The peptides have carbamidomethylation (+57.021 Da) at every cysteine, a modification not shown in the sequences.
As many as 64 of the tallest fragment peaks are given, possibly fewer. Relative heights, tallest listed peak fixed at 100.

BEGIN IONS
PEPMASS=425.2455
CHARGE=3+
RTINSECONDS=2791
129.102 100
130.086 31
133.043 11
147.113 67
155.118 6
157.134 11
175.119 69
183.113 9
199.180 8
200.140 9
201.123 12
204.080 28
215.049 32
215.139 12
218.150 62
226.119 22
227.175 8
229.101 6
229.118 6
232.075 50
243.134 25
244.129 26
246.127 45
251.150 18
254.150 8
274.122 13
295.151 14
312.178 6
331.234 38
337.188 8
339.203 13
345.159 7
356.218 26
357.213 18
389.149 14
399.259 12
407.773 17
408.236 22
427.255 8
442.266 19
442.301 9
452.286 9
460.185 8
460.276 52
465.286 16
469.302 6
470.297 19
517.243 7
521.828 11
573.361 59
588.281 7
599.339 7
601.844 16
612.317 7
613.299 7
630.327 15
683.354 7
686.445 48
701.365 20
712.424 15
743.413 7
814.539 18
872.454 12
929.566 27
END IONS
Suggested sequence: ACLDKLIELAK (confident)
Formula: C56H100N14O17S | Calculated mass: 1272.7112 Da | Precursor error: +2.8 ppm | Share of listed intensity explained: 75% | Bonds covered: 10 of 10 | Neutral mass: 1272.715 Da | Order taken from the database: none
Ion assignments: y1 147.113, y2 218.150, y3 331.234, y4 460.276, y5 573.361, y6 686.445, y7 814.539, y7++ 407.773, y8 929.566, y8++ 465.286, y9++ 521.828, y10++ 601.844, b2 232.075, b3 345.159, b4 460.185, b5 588.281, b6 701.365, y1-H2O 129.102, y1-NH3 130.086, y2-H2O 200.140, y2-NH3 201.123, y4-H2O 442.266, y7-NH3++ 399.259, b6-H2O 683.354, a2 204.080, int. LI-CO 199.180, int. IE-CO 215.139, int. LI 227.175, int. LD 229.118, int. IE 243.134, int. DK 244.129, int. CL-CO 246.127, int. CL 274.122, int. LIE 356.218, int. LDK 357.213, int. CLD 389.149, int. IELA 427.255, int. LIEL 469.302, int. LDKL 470.297, int. CLDK 517.243, C(cam) immonium 133.043

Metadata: The origin of the sample is Homo sapiens. The sample: clinical group: histologically normal; time: adult; material: natural killer cells; extract: basic reversed-phase peptide fractionation; method: basic reversed-phase fractionation, LTQ Orbitrap Elite; fraction: 17. Fragmented by HCD.